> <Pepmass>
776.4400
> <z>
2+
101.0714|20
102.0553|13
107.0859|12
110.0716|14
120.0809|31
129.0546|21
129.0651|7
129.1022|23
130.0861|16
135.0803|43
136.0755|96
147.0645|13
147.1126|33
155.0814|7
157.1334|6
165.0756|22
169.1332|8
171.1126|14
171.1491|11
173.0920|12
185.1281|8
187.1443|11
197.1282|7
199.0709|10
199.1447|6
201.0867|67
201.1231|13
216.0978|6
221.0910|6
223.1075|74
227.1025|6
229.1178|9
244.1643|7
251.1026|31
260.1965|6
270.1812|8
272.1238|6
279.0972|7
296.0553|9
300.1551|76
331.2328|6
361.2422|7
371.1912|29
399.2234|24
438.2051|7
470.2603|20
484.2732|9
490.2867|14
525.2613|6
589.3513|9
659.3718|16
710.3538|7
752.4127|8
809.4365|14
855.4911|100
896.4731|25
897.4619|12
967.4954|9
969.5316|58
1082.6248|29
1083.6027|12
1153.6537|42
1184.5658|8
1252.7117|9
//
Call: AEVVALNPVAQEALK
How sure: very strong
Theoretical neutral mass: 1550.8668 Da
Error: -0.9 ppm
Matched intensity: 51%
Cleavages seen: 10 of 14
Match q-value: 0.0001
Protein: Titin isoform X1 (ttn.2, A0AC58GHF7)
Position in protein: 30614-30628
Neutral mass: 1550.865 Da
Residues whose order the peaks leave open: A1-E2, P8-V9, A10-E12
Annotation: 147.11 [y1+] | 260.20 [y2+] | 331.23 [y3+] | 659.37 [y6+] | 855.49 [y8+] | 969.53 [y9+] | 1082.62 [y10+] | 1153.65 [y11+] | 201.09 [b2+] | 300.16 [b3+] | 399.22 [b4+] | 470.26 [b5+] | 129.10 [y1-H2O+] | 130.09 [y1-NH3+] | 173.09 [a2+] | 157.13 [internal-AL-CO] | 169.13 [internal-PV-CO] | 171.11 [internal-VA] | 171.15 [internal-VV-CO] | 185.13 [internal-AL] | 197.13 [internal-PV] | 199.14 [internal-VV] | 201.12 [internal-EV-CO] | 229.12 [internal-EV] | 270.18 [internal-VVA] | 101.07 [imm. Q] | 102.06 [imm. E]

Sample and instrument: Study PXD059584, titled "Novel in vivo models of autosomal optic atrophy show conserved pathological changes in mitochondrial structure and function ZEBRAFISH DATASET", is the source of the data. The sample analysed here came from Danio rerio. Conditions of this sample: material: larval heads. Digestion was done with trypsin. Instrument: Q Exactive. Fragments with a clear isotope pattern were recalculated as singly charged ions.